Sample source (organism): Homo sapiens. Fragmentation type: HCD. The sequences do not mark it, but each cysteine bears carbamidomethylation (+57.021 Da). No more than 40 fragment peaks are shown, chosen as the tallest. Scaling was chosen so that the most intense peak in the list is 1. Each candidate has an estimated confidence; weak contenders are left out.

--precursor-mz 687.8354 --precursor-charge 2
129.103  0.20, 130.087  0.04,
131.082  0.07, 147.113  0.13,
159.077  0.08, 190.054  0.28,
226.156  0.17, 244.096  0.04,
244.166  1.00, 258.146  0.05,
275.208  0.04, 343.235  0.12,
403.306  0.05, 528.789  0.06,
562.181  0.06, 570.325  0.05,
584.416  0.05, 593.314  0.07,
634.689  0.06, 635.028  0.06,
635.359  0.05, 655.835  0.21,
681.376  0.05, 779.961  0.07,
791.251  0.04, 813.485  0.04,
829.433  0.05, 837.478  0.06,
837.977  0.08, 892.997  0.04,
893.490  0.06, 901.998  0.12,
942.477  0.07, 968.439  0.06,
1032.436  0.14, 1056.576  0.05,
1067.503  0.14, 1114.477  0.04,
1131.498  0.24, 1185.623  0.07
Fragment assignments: y2+ 244.17, b1+ 190.05, b9+ 1131.50, precursor-CH4SO++ 655.84, y1-H2O+ 129.10, y2-H2O+ 226.16, b8+ 1032.44, b9-CH4SO+ 1067.50, y1+ 147.11, y3+ 343.24, y10++ 593.31, y10+ 1185.62, b8-CH4SO+ 968.44, b4+ 562.18, y9++ 528.79, y9+ 1056.58, y5+ 584.42, b6+ 791.25, int. EN 244.10, b9-NH3+ 1114.48, y1-NH3+ 130.09, y7+ 813.49
Interpretation: (+42.01)-M(+15.99)ENENDKIVPK
Certainty: almost certain, 99%
Other contenders: none
Chemical formula: C57H95N15O22S
Monoisotopic mass: 1373.6497 Da
Explained intensity: 75%
Backbone bonds with an ion: 7 of 10
Protein: DCC-interacting protein 13-beta (APPL2, Q8NEU8)
Protein positions: 422-432
Organism: Homo sapiens
Order not fixed by the main ion series: N3-E4, N5-D6, K7-I8